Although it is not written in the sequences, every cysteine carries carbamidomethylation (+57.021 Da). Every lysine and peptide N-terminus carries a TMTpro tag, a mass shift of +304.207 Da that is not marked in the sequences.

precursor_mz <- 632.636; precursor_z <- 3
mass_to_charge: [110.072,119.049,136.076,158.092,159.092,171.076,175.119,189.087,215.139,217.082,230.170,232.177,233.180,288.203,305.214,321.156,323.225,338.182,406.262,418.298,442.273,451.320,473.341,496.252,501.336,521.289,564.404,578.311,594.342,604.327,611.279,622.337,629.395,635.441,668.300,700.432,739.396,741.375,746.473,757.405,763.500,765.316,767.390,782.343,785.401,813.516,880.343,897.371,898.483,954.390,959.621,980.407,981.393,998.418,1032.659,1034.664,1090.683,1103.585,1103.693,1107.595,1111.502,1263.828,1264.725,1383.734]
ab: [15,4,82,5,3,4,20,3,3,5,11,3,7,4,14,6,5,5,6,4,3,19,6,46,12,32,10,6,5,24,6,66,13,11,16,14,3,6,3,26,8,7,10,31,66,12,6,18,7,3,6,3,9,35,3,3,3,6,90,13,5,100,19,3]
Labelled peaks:
175.119	y1+ +R
338.182	y2+ +Y
496.252	y4+ +GT
611.279	y5+ +D
668.300	y6+ +G
782.343	y7+ +N
897.371	y8+ +D
998.418	y9+ +T
1111.502	y10+ +I
406.262	b1+ +T
521.289	b2+ +D
622.337	b3+ +T
785.401	b4+ +Y
898.483	b5+ +I
158.092	y1-NH3+
321.156	y2-NH3+
765.316	y7-NH3+
880.343	y8-NH3+
980.407	y9-H2O+
981.393	y9-NH3+
604.327	b3-H2O+
767.390	b4-H2O+
594.342	a3+
757.405	a4+
189.087	internal DT-CO
215.139	internal IT
217.082	internal DT
136.076	Y immonium
305.214	tag ion
Best candidate: TDTYITDNGDGTYR
How sure: 99%
Modified residues: only the fixed ones; Elemental formula: C74[13C]7H123N19[15N]2O31; Calculated monoisotopic mass: 1894.8869 Da; Protein match: Filamin-C (FLNC, A0A9F5IMK9); Taxon: Python bivittatus; Order not shown by the fragments: G11-T12

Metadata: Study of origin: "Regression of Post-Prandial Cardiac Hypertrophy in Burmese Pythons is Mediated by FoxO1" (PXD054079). Derived from Python bivittatus. Recorded for this sample: material: heart ventricle tissue; mixed: pooled feeding timepoints (TMT multiplex). Digested with trypsin. Instrument of acquisition: Q Exactive HF-X. Fragments with a clear isotope pattern were recalculated as singly charged ions.